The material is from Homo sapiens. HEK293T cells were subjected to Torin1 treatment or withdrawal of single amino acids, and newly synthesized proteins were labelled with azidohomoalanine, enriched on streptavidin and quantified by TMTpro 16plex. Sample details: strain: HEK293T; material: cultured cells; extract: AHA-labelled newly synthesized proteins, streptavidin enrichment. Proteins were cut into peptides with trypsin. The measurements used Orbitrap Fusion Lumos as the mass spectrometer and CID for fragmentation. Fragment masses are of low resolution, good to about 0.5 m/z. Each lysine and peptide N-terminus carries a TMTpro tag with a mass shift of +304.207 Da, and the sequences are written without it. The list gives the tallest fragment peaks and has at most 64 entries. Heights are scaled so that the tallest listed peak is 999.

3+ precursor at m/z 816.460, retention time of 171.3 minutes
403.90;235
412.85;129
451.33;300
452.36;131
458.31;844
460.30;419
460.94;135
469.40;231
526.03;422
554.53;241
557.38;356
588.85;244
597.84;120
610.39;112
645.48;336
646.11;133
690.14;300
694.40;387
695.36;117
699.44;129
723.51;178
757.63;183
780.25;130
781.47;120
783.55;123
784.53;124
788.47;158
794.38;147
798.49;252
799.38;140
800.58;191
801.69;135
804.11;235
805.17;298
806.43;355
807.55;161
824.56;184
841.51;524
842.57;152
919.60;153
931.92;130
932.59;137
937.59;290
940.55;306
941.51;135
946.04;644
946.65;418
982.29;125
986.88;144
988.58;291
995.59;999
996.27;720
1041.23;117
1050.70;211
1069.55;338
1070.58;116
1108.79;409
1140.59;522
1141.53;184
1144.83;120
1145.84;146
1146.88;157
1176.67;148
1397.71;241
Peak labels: 458.31 (y_4); 557.38 (y_5); 694.40 (y_6); 841.51 (y_7); 940.55 (y_8); 1069.55 (y_9); 1140.59 (y_10); 1397.71 (y_13); 699.44 (y_13²⁺); 610.39 (b_3); 723.51 (b_4); 824.56 (b_5); 937.59 (b_6); 1050.70 (b_7); 526.03 (b_7²⁺); 690.14 (b_11²⁺); 946.04 (b_15²⁺); 995.59 (b_16²⁺); 1108.79 (b_18²⁺); 1176.67 (b_9-H2O); 645.48 (b_10-H2O²⁺); 919.60 (b_6-H2O or y_17²⁺); 695.36 (y_6 isotope); 842.57 (y_7 isotope); 941.51 (y_8 isotope); 1070.58 (y_9 isotope); 1141.53 (y_10 isotope)
Suggested sequence: FSALTILGSIAEVFHVPEGR (confidence 0.99)
Formula: C107[13C]7H180N26[15N]2O31
Intensity explained: 54%
Cleavages seen: 13 of 19
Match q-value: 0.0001
Neutral mass: 2446.358 Da
Order taken from the database: F1-A3, G8-I10, P17-E18, G19-R20